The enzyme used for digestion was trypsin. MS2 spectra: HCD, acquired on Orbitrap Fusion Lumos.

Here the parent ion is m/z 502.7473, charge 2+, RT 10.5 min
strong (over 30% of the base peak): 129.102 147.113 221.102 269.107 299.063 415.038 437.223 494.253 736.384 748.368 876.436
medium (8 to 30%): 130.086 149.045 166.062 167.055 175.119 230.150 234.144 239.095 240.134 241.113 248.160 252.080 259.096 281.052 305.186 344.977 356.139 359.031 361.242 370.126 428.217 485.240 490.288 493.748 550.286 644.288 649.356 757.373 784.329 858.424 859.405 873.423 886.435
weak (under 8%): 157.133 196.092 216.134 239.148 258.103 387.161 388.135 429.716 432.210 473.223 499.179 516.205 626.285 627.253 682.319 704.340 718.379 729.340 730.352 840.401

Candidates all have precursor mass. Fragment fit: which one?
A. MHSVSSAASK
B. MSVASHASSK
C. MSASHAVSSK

Answer A: MHSVSSAASK. The matched b and y ions number 9 for A, 3 for B and 3 for C.

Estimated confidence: 0.99
Marked peaks: 129.102 y1-H2O; 736.384 y8; 269.107 b2; 147.113 y1; 437.223 y9 2+; 493.748 precursor-H2O 2+; 130.086 y1-NH3; 428.217 y9-H2O 2+; 234.144 y2; 241.113 a2; 649.356 y7; 550.286 y6; 305.186 y3; 356.139 b3; 718.379 y8-H2O; 216.134 y2-H2O
Further peaks fit a co-eluting peptide: KQEEELTK [z=2] - 248.160 y2; 361.242 y3; 490.288 y4; 644.288 b5; 748.368 y6; 757.373 b6; 858.424 b7; 876.436 y7